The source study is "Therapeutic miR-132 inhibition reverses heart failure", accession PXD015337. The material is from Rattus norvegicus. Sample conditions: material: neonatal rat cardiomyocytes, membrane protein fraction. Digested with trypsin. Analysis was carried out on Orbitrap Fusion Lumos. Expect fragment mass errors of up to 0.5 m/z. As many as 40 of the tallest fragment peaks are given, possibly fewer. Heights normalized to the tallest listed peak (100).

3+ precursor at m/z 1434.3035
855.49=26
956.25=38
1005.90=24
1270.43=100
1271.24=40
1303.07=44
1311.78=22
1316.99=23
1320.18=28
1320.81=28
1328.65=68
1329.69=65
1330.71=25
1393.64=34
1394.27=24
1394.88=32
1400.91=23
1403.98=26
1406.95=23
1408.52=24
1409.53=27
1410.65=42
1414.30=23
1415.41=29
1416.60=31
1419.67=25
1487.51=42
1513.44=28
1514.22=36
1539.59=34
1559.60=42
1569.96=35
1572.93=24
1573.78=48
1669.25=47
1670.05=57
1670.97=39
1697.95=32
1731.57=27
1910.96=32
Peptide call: AVYDYSAADEDEVSFQDGDTIVNVQQIDDGWMYGTVER
Probability correct: 0.90
Modifications: none | Molecular formula: C186H270N46O70S | Precursor error: +4.3 ppm | Cleavages seen: 8 of 37 | Precursor neutral mass: 4299.889 Da | Residues the ladder does not order: A1-S14, Q16-I21, N23-V24, Q26-I27, D28-W31, M32-R38
Fragment matches:
mz,ion
855.49,y7
1328.65,y11
1569.96,y13 +QI
1697.95,y14 +Q
1910.96,y16 +NV
1005.90,y17^2 +V
1320.18,y23^2
1393.64,y24^2 +F
1303.07,b24^2
1487.51,b27^2 +QQI
1410.65,b13-H2O
956.25,y16^2 or b9